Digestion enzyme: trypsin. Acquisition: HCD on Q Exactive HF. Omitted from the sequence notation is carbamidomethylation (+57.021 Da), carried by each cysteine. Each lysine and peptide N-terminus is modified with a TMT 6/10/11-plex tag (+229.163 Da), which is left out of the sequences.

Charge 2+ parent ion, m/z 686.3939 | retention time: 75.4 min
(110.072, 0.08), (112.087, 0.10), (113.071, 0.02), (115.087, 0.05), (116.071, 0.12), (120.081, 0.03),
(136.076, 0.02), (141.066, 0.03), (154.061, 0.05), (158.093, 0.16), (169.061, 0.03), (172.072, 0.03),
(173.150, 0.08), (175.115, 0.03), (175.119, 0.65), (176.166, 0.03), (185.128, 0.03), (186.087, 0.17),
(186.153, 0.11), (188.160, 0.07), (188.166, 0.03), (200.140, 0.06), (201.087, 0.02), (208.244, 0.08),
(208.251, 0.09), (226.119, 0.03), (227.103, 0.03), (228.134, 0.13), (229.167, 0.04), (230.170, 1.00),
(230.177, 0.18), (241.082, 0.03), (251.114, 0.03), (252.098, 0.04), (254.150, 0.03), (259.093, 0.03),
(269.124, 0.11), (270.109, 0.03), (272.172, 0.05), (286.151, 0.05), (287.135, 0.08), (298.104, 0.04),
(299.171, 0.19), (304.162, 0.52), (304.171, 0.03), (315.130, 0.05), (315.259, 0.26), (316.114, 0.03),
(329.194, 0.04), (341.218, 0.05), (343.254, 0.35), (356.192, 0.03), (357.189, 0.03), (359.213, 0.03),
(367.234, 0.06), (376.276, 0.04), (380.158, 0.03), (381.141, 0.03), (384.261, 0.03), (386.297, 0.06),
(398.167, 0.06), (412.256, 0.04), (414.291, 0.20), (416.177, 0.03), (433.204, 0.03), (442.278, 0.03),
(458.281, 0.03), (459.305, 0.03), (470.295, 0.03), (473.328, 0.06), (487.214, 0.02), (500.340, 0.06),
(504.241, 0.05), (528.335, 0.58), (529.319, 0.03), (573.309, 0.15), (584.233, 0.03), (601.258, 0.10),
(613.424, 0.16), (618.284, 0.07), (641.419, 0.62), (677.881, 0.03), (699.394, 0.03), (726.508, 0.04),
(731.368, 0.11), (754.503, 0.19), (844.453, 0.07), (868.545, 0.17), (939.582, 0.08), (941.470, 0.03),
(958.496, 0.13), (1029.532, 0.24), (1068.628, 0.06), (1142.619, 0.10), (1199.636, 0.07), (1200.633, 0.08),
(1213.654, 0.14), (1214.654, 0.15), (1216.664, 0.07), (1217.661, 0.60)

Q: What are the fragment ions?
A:
230.170 → intact tag
175.119 → y1
641.419 → b4
528.335 → b3
304.162 → y2
343.254 → b1
315.259 → a1
1029.532 → y9
414.291 → b2
754.503 → b5
299.171 → ANL internal
186.087 → AN internal
868.545 → b6
158.093 → y1-NH3
613.424 → a4
228.134 → NL internal
958.496 → y8
731.368 → y6
601.258 → y5-NH3
112.087 → immonium R-NH3
939.582 → b7
287.135 → y2-NH3
618.284 → y5
844.453 → y7
200.140 → NL-CO internal
1068.628 → b8
500.340 → a3
386.297 → a2
504.241 → y4
341.218 → NLI internal
315.130 → NAE internal
286.151 → y2-H2O
412.256 → ANLI internal
726.508 → a5
241.082 → EE-H2O internal
677.881 → precursor-NH3^2
259.093 → EE internal
941.470 → y8-NH3
416.177 → y3-NH3
433.204 → y3
487.214 → y4-NH3
201.087 → AE internal

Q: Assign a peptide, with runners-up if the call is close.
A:
1. LANLINAEER [firm]